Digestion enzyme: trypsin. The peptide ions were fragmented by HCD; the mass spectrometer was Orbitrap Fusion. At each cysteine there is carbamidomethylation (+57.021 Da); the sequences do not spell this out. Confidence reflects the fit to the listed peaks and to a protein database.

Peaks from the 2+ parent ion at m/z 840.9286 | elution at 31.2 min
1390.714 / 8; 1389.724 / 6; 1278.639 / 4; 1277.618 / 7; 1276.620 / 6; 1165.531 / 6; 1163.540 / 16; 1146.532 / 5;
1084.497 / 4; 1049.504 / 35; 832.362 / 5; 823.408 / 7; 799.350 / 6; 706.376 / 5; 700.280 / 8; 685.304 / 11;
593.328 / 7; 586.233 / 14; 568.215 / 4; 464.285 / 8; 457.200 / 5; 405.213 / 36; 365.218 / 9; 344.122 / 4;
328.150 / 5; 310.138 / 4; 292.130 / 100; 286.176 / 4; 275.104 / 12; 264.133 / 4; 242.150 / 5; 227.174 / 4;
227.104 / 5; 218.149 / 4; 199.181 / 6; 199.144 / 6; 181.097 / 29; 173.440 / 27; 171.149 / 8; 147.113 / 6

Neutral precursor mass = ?
First m/z − 1.00728, then × 2: 1679.843 Da.

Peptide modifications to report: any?
No reportable modification.

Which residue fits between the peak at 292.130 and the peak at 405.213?
The spacing comes out at 113.083. That corresponds to leucine or isoleucine (L/I), residue mass 113.084.

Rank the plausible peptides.
YQLINPETEEVFAK [99%]

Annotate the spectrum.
{"y1": 147.113, "y2": 218.149, "y3": 365.218, "y4": 464.285, "y5": 593.328, "y7": 823.408, "y9": 1049.504, "y10": 1163.540, "y11": 1276.620, "y12": 1389.724, "b2": 292.130, "b3": 405.213, "y10-NH3": 1146.532, "b2-NH3": 275.104, "a2": 264.133, "int LI-CO": 199.181, "int PE": 227.104, "int LI": 227.174, "int QL": 242.150, "int PET-H2O": 310.138, "int PET": 328.150, "int PETEE": 586.233, "int PETEEV": 685.304, "y11 13C": 1277.618}

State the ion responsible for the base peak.
The peak at m/z 292.130 belongs to b2, i.e. the first 2 residues (YQ), charge 1+.

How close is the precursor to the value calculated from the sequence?
theoretical_mz=840.9276; error=+1.2 ppm.

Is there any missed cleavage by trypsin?
None.